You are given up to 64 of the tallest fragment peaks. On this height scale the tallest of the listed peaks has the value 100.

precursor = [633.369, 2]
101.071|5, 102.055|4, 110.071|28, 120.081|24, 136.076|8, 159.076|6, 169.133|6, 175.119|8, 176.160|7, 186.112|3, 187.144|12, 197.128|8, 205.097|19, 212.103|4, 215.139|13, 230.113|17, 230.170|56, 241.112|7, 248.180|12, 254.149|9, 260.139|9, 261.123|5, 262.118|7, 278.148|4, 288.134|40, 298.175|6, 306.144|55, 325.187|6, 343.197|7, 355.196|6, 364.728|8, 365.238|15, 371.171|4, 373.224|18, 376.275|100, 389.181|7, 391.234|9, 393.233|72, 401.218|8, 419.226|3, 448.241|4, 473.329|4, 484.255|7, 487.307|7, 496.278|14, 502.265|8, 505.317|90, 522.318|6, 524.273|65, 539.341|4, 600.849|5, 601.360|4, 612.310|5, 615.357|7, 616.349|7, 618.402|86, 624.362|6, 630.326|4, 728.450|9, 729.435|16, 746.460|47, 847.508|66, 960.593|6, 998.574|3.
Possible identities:
1) FGTLTQLEK[TMT6plex] (almost certain, 99%)
PTMs: a TMT 6/10/11-plex tag on K9; Formula: C55[13C]4H97N12[15N]O17; Theoretical neutral mass: 1264.7230 Da; Explained intensity: 68%; Cleavages seen: 7 of 8; Neutral mass: 1264.723 Da
Fragment annotation: imm Q (101.071), imm E (102.055), imm F (120.081), GT internal (159.076), TL-CO internal (187.144), TL-H2O internal (197.128), b2 (205.097), TQ-H2O internal (212.103), TL internal (215.139), TQ internal (230.113), cleaved tag (230.170), a3 (278.148), b3-H2O (288.134), b3 (306.144), LTQ-H2O internal (325.187), LTQ internal (343.197), y4-H2O(2+) (364.728), y1 (376.275), a4 (391.234), b4-H2O (401.218), b4 (419.226), y2-H2O (487.307), b5-H2O (502.265), y2 (505.317), y7-H2O(2+) (522.318), y3 (618.402), precursor-H2O(2+) (624.362), b6-H2O (630.326), y4-H2O (728.450), y4-NH3 (729.435), y4 (746.460), y5 (847.508), y6 (960.593)

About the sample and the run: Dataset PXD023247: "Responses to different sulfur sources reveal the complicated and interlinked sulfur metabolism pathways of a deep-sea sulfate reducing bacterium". Source species: Oceanidesulfovibrio marinus. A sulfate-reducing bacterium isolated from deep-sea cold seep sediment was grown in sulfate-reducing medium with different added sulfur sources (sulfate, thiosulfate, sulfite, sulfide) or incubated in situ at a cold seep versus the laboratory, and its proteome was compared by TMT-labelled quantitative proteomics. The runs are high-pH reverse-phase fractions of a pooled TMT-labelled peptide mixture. Recorded for this sample: run type: fraction series; strain: CS1; material: cells. Proteolytic enzyme: trypsin. For these measurements the instrument was Q Exactive Plus and fragmentation was done by HCD.